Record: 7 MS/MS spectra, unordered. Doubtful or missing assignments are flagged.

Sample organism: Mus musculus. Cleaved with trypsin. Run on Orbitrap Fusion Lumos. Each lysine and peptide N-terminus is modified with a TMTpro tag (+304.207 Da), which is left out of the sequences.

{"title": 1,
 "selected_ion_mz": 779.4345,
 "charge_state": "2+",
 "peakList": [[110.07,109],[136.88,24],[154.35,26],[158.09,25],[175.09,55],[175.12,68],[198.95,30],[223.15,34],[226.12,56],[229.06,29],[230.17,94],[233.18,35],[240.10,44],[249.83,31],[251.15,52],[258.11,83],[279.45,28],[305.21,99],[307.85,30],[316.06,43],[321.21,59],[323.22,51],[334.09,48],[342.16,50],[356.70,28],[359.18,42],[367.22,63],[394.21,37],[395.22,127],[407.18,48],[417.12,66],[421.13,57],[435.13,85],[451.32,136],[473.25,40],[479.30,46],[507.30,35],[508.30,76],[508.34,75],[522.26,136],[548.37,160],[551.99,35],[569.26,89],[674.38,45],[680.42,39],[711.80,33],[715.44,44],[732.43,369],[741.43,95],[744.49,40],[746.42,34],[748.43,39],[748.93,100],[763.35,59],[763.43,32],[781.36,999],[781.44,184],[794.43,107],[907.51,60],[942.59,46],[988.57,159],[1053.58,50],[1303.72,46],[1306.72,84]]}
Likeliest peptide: no peptide assigned

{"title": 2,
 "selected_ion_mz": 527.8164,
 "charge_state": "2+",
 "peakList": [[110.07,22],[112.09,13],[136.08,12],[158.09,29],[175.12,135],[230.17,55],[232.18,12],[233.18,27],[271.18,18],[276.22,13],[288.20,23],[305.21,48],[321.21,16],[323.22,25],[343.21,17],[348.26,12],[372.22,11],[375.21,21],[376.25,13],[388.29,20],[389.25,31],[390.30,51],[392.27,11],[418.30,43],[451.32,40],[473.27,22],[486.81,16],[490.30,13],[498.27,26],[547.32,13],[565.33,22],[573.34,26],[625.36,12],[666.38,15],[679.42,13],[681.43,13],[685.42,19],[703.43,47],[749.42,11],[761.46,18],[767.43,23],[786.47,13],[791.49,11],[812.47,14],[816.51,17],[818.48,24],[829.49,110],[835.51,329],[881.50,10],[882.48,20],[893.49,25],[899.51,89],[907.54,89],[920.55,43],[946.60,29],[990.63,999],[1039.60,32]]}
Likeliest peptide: unknown

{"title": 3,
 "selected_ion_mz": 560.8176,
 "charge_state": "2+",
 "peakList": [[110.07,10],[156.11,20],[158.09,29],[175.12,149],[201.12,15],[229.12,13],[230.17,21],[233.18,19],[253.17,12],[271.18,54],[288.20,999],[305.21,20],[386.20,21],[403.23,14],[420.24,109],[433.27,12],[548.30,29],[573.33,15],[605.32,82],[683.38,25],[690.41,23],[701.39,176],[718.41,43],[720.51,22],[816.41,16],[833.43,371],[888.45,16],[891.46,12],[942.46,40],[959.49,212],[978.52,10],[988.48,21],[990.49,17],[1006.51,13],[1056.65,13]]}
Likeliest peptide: DQVADLR 75% / none of these 25%
Assignments:
m/z 175.12: y1
m/z 288.20: y2
m/z 403.23: y3
m/z 573.33: y5
m/z 701.39: y6
m/z 420.24: b1
m/z 548.30: b2
m/z 718.41: b4
m/z 833.43: b5
m/z 158.09: y1-NH3
m/z 271.18: y2-NH3
m/z 386.20: y3-NH3
m/z 683.38: y6-H2O
m/z 816.41: b5-NH3
m/z 690.41: a4
m/z 201.12: int. DL-CO
m/z 229.12: int. DL
m/z 305.21: tag ion

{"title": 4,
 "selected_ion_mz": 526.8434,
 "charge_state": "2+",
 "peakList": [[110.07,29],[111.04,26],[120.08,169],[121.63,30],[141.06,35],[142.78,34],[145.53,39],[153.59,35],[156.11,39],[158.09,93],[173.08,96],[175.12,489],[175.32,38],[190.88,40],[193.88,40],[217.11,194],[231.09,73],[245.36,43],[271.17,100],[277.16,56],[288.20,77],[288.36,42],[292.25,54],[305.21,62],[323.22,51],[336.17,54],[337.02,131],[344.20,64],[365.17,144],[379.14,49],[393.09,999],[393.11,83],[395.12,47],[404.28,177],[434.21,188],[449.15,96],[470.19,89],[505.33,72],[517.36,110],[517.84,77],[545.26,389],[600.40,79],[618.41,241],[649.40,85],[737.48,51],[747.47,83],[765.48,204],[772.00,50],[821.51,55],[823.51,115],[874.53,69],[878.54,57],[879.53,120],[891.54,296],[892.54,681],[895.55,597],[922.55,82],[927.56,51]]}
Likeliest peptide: unidentified

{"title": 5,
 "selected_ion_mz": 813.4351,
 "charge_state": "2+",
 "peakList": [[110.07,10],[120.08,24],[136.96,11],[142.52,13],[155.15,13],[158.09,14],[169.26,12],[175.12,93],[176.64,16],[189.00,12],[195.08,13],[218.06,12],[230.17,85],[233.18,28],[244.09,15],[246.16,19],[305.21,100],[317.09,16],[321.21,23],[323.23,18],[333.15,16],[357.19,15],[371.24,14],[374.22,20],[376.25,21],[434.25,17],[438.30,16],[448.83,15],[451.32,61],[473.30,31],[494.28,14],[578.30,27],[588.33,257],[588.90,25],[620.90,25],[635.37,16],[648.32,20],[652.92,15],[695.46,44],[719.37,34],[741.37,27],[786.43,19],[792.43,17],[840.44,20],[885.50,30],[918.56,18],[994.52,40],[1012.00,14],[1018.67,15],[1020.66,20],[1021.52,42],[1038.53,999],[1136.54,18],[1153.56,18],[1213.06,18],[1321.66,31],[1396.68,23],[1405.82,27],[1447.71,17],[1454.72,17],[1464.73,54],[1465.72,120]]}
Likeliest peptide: none found

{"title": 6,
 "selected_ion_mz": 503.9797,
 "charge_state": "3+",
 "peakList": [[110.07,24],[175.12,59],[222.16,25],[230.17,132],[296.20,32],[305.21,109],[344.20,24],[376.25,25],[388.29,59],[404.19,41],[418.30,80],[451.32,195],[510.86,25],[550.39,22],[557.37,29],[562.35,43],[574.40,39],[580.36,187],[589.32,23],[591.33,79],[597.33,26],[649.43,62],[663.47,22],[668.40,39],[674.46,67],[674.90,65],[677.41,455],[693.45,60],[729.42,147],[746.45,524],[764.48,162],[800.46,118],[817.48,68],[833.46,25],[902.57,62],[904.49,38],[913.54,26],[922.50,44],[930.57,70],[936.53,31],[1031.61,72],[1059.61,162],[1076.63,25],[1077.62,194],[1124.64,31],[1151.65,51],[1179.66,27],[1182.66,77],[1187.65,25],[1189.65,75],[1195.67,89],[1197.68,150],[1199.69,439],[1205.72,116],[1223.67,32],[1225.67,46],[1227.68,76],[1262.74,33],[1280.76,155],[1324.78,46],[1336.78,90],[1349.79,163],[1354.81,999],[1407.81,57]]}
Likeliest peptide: unassigned

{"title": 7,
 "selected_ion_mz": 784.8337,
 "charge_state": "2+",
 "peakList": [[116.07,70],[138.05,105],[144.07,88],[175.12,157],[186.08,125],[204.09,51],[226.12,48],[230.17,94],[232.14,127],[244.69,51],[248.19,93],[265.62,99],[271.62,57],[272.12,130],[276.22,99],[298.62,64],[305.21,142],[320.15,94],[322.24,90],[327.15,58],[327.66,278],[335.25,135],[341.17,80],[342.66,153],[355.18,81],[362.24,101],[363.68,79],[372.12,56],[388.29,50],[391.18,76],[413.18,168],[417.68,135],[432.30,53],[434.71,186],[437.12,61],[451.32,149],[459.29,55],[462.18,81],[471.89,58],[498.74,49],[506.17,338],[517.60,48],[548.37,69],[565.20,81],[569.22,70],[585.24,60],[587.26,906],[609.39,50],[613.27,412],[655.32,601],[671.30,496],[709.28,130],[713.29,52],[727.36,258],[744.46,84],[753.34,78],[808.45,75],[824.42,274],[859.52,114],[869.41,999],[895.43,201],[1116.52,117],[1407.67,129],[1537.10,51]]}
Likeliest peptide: none found